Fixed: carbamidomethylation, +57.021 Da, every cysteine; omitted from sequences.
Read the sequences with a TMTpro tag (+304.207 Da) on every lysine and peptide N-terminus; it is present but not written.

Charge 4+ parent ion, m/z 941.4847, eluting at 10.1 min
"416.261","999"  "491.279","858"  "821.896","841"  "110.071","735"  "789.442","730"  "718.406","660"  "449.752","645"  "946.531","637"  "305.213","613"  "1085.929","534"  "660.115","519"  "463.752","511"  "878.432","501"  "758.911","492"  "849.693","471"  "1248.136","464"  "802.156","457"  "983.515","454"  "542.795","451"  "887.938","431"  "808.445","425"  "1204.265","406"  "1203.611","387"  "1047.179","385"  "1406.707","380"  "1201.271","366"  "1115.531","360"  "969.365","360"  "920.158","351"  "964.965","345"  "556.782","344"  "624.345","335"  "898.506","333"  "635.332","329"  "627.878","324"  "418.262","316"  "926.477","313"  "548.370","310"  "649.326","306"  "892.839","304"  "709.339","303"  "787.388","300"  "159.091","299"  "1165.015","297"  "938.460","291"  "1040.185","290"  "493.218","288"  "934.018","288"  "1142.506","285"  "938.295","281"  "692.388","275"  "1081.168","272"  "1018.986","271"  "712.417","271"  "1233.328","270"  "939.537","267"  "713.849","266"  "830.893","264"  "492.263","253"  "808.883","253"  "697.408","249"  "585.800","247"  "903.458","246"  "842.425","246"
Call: ADVQAHGEGQEFSITCLVDEEEMKK - very strong, 99%
Share of listed intensity explained: 37%
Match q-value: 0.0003
Protein match: Inter-alpha-trypsin inhibitor heavy chain H1 (ITIH1, P19827)
Residues: 525-549
Protein's organism: Homo sapiens
Residues the ladder does not order: A1-D2, V3-Q4, G9-Q10, I14-L17, D19-K25
Identified fragments:
110.071 Imm-H
305.213 whole tag
463.752 b_6++
491.279 b_2
492.263 b_7++
556.782 b_8++
627.878 y_5-H2O++
649.326 b_10++
692.388 y_6-H2O++
713.849 b_11++
718.406 b_4
758.911 y_7++
787.388 b_12++
789.442 b_5
808.445 y_8++
821.896 b_13-H2O++
830.893 b_13++
878.432 b_14-H2O++
983.515 b_7
1115.531 b_18-NH3++

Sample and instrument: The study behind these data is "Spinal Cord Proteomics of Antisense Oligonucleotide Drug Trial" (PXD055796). The sample analysed here came from Homo sapiens. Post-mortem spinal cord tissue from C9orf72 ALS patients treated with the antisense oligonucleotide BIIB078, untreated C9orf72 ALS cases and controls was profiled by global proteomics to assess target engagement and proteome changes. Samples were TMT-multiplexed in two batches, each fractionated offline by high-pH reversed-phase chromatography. The sample: run type: fraction series; material: spinal cord tissue; extract: high-pH reversed-phase peptide fraction; fraction: 62. The proteins were cleaved with trypsin. Acquisition: HCD on Orbitrap Astral.